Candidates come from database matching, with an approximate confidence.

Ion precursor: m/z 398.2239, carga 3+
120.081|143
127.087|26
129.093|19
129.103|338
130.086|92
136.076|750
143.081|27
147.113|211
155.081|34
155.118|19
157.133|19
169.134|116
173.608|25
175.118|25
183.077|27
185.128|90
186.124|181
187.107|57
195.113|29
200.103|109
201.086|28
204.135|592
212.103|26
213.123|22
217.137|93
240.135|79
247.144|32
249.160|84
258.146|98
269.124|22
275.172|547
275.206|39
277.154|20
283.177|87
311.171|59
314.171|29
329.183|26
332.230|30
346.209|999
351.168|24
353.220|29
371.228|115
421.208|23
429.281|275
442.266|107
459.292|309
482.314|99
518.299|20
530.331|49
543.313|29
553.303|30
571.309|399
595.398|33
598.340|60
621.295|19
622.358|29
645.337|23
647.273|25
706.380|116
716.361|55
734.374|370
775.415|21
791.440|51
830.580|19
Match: KEIAEYIAAGK (firm)
Modified residues: none | Chemical formula: C54H89N13O17 | Mass error: -0.1 ppm | Explained intensity: 79% | Cleavages seen: 9 of 10 | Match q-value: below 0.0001 | Observed mass: 1191.650 Da | Residues the ladder does not order: K1-E2
Peaks accounted for:
129.103: y1-H2O
130.086: y1-NH3
136.076: imm(Y)
143.081: internal-AA
147.113: y1
157.133: internal-IA-CO
173.608: y4(2+)
183.077: internal-AE-H2O
185.128: internal-IA
186.124: y2-H2O
187.107: y2-NH3
200.103: internal-AAG
201.086: internal-AE
204.135: y2
213.123: b4-NH3(2+)
240.135: b2-H2O
258.146: b2
275.172: y3
277.154: b5-H2O(2+)
314.171: internal-EIA
329.183: y4-NH3
346.209: y4
353.220: b3-H2O
371.228: b3
442.266: b4
459.292: y5
543.313: a5
553.303: b5-H2O
571.309: b5
622.358: y6
706.380: a6
716.361: b6-H2O
734.374: b6

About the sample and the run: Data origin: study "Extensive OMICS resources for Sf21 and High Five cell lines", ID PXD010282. Organisms in this study: Spodoptera frugiperda and Trichoplusia ni. Conditions of this sample: strain: High Five; material: cells; extract: tryptic peptides, high pH reversed-phase prefractionated; method: MaxQuant Andromeda peak list, HCD FTMS. The enzyme used for digestion was trypsin. Where isotope peaks gave a fragment's charge, it was converted to its singly charged m/z.